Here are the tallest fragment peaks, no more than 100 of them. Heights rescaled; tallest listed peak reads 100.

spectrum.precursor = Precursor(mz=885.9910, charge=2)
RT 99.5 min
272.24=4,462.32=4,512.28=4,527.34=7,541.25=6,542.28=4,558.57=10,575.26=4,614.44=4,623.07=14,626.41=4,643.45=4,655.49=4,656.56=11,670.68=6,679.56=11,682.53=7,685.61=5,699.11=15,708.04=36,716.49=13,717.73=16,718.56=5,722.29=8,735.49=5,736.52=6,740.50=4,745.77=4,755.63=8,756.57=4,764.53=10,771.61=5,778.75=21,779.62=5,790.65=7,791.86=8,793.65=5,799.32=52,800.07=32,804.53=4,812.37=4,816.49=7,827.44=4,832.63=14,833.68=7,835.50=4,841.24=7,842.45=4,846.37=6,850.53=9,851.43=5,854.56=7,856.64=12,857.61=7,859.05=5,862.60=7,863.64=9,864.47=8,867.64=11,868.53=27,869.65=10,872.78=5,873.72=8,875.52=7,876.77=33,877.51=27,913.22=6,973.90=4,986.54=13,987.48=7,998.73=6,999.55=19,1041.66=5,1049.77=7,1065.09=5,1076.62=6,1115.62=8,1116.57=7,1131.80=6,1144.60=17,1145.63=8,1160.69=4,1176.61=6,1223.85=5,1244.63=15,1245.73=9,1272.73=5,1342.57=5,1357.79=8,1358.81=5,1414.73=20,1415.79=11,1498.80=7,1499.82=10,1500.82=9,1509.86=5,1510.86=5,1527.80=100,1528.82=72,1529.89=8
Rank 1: RPFTSNIGLEELGIPK
Confidence: 99%
Modifications: none
Elemental formula: C80H131N21O24
Explained intensity: 44%
Bonds covered: 7 of 15
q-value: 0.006
Order not shown by the fragments: R1-I7, G8-L9, P15-K16
Ion assignments: 1527.80 is b14; 1528.82 is b14 M+1; 799.32 is b7-NH3; 708.04 is b13(2+); 876.77 is prec-H2O(2+); 1414.73 is b13; 1244.63 is b11; 623.07 is b11(2+); 986.54 is b9; 656.56 is y6; 1415.79 is b13 M+1; 679.56 is b12(2+); 764.53 is b14(2+); 558.57 is b10(2+); 1499.82 is y14-H2O or a14; 1245.73 is b11 M+1; 1357.79 is b12; 1115.62 is b10; 527.34 is y5; 816.49 is b7; 987.48 is b9 M+1; 1358.81 is b12 M+1; 1510.86 is b14-NH3; 1509.86 is b14-H2O

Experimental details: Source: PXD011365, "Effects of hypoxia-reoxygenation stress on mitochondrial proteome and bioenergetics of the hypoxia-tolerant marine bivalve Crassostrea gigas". The biological source of the sample is Magallana gigas. Sample conditions: material: gill mitochondria; extract: phosphoprotein-enriched mitochondrial proteins. Digestion protease: trypsin. Fragmentation: CID. Fragment masses are of low resolution, good to about 0.5 m/z.